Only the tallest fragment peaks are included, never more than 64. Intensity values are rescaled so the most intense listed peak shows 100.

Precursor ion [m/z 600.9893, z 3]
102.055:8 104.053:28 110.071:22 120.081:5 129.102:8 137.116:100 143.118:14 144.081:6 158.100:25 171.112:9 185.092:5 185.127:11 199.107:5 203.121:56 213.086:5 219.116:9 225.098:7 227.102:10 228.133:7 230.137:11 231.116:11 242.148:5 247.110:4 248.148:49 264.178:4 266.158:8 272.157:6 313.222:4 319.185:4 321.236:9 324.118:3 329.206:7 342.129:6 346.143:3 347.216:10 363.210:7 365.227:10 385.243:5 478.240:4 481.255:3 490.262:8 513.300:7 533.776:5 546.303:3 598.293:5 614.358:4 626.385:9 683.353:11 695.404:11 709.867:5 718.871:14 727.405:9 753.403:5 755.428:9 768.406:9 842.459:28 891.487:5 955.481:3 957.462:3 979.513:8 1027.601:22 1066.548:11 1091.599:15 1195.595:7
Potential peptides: {"EK[Label:13C(6)15N(2)]VAGIESHSELQISR[Label:13C(6)15N(4)]": 0.99}
Precursor error: -2.0 ppm; Backbone bonds with an ion: 13 of 15; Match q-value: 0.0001; Source protein: Nuclear mitotic apparatus protein 1 (NUMA1, Q14980); Protein positions: 854-869
Assignments:
ion	m/z
y1	185.127
y2	272.157
y3	385.243
y4	513.300
y5	626.385
y6	755.428
y7	842.459
y8	979.513
y8(2+)	490.262
y9	1066.548
y9(2+)	533.776
y10	1195.595
y12(2+)	683.353
y13(2+)	718.871
y14(2+)	768.406
b2	266.158
b3	365.227
y8-H2O(2+)	481.255
y13-H2O(2+)	709.867
b2-H2O	248.148
b3-H2O	347.216
a1	102.055
internal VAG	228.133
internal AGI	242.148
Imm-H	110.071

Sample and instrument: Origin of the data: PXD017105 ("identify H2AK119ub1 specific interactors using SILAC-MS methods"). Sampled organism(s): Homo sapiens. Experimental condition: strain: HEK293T; material: nuclear extract pull-down; extract: mononucleosome pull-down, in-gel digest; bait: H2AK119ub1 mononucleosome and unmodified H2A mononucleosome mixed. Proteolysis: trypsin. MS2 spectra: HCD, acquired on Q Exactive.